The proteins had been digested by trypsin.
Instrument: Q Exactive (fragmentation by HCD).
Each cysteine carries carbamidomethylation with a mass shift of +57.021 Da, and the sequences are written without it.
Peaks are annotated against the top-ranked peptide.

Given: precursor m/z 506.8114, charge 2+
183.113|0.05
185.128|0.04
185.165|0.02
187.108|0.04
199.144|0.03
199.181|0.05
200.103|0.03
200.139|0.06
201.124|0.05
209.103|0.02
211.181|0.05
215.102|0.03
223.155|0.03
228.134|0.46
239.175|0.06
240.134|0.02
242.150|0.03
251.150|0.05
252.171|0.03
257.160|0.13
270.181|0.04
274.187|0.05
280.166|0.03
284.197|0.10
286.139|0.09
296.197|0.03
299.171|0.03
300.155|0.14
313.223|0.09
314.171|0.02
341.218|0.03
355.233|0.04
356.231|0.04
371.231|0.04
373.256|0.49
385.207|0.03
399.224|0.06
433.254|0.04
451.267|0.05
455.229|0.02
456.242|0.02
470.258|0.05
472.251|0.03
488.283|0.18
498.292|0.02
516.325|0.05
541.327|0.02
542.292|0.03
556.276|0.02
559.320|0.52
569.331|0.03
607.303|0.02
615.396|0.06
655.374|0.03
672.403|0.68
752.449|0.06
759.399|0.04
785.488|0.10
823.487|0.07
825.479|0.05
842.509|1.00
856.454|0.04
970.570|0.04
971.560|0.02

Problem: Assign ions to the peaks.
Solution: 185.128 (internal LA), 187.108 (internal DV-CO), 199.144 (internal VV), 200.139 (a(3)), 215.102 (internal DV), 228.134 (b(3)), 257.160 (y(2)-NH3), 270.181 (internal VGL), 274.187 (y(2)), 280.166 (y(5)++), 284.197 (internal GLL), 286.139 (internal ADV), 300.155 (internal LAD), 313.223 (a(4)), 314.171 (internal DVV), 341.218 (b(4)), 355.233 (internal GLLA), 356.231 (y(3)-NH3), 373.256 (y(3)), 385.207 (internal ADVV), 399.224 (internal LADV), 488.283 (y(4)), 542.292 (y(5)-NH3), 559.320 (y(5)), 655.374 (y(6)-NH3), 672.403 (y(6)), 785.488 (y(7)), 825.479 (y(8)-NH3), 842.509 (y(8))

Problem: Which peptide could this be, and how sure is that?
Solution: AVGLLADVVR
Probability: 99%